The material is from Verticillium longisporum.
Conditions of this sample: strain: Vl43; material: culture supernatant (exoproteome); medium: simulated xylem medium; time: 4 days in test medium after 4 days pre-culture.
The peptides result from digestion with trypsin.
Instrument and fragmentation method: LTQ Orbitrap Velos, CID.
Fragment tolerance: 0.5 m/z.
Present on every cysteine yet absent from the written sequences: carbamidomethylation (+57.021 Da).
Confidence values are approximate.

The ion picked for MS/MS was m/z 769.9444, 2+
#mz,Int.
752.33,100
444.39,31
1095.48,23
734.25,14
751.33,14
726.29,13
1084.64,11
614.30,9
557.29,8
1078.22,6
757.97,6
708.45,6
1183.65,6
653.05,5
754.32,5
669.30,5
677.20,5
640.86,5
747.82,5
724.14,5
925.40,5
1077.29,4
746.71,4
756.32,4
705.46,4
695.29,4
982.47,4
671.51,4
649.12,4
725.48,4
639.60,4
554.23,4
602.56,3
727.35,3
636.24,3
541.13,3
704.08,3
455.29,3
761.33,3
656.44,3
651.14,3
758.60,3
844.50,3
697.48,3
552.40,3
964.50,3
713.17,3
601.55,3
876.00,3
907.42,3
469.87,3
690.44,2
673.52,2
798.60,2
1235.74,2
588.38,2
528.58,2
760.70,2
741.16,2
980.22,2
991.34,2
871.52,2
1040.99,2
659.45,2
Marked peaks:
ion	m/z
y4+	444.39
b4+	455.29
y5+	557.29
y6+	614.30
b9-H2O+	907.42
b9+	925.40
b10-H2O+	964.50
b10+	982.47
y11+	1084.64
b11+	1095.48
y12+	1183.65
Best match: ELIVDAGNLGLPSLK [99%]
PTMs: none
Elemental formula: C69H119N17O22
Monoisotopic mass: 1537.8716 Da
Explained intensity: 25%
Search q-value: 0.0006
Observed mass: 1537.874 Da
Order not shown by the fragments: E1-I3, D5-L9, P12-K15